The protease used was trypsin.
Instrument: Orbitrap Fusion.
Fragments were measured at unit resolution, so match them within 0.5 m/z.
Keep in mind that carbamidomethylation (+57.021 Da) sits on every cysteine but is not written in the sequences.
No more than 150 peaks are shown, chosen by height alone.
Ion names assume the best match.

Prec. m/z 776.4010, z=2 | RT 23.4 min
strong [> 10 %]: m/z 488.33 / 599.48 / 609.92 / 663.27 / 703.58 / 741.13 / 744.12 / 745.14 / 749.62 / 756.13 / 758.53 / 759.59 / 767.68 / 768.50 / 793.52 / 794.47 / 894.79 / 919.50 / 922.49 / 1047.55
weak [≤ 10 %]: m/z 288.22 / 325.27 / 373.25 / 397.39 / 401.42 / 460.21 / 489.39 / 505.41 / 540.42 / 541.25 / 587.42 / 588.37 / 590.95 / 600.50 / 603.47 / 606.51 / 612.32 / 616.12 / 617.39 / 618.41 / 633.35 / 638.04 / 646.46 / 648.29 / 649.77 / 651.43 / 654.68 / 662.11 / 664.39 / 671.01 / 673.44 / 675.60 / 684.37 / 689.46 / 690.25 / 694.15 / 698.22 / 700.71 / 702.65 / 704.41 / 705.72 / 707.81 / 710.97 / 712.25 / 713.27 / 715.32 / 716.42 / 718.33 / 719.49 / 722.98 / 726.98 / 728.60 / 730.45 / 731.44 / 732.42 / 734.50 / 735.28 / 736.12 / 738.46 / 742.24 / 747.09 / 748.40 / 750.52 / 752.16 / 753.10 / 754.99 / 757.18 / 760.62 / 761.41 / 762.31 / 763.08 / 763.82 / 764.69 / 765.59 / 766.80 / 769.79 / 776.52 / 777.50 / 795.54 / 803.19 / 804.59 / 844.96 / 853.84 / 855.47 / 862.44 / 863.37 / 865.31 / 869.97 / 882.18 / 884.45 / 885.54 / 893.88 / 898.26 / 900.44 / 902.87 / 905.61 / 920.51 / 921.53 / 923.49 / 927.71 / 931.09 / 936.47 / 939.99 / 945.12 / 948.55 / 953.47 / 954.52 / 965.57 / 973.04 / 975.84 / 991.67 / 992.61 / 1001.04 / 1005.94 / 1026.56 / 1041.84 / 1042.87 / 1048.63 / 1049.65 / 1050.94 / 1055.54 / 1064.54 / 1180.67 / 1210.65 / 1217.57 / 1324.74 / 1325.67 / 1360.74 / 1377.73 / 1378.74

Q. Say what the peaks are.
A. 288.22 is y2, 401.42 is y3, 488.33 is y4, 587.42 is y5, 734.50 is y6, 862.44 is y7, 919.50 is y8, 1047.55 is y9, 1210.65 is y10, 1324.74 is y11, 663.27 is y11^2+, 633.35 is b5, 1064.54 is b9, 1377.73 is b12, 703.58 is y12-H2O^2+, 767.68 is p-H2O^2+, 489.39 is y4 iso1, 920.51 is y8 iso1, 1048.63 is y9 iso1, 1325.67 is y11 iso1, 1378.74 is b12 iso1

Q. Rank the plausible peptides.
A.
- QVNYQGQM(+15.99)VSLIR (99%)

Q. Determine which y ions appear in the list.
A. y2, y3, y4, y5, y6, y7, y8, y9, y10 and y11.

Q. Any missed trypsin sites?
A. No, none.